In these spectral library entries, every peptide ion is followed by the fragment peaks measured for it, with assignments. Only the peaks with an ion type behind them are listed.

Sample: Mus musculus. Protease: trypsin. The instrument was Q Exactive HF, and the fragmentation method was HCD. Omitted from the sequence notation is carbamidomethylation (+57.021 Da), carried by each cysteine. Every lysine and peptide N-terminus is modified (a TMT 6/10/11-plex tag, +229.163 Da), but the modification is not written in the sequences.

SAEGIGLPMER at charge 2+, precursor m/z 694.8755
  102.055: 0.05 (imm E)
  112.087: 0.09 (imm R-17)
  157.108: 0.03 (y1-18)
  158.093: 0.11 (y1-17)
  175.119: 0.83 (y1)
  201.106: 0.17 (PM-28 internal)
  228.134: 0.03 (GIG internal)
  229.101: 0.19 (PM internal)
  230.170: 0.91 (whole tag)
  258.108: 0.03 (AEG internal)
  261.090: 0.04 (ME internal)
  287.135: 0.11 (y2-17)
  289.207: 0.15 (a1)
  304.161: 0.05 (y2)
  317.202: 0.26 (b1)
  358.143: 0.17 (PME internal)
  360.244: 0.10 (a2)
  388.239: 0.15 (b2)
  418.175: 0.08 (y3-17)
  489.288: 0.09 (a3)
  515.228: 0.47 (y4-17)
  517.282: 0.27 (b3)
  532.255: 0.28 (y4)
  546.309: 0.03 (a4)
  574.303: 0.41 (b4)
  628.312: 0.03 (y5-17)
  645.339: 0.05 (y5)
  659.393: 0.20 (a5)
  685.869: 0.05 (precursor-18^2+)
  687.388: 0.25 (b5)
  702.360: 0.15 (y6)
  726.398: 0.04 (b6-18)
  744.409: 1.00 (b6)
  815.445: 0.06 (y7)
  829.498: 0.21 (a7)
  857.493: 0.49 (b7)
  872.466: 0.40 (y8)
  1001.509: 0.10 (y9)
  1072.546: 0.15 (y10)
  1085.587: 0.03 (b9)
How sure: 0.99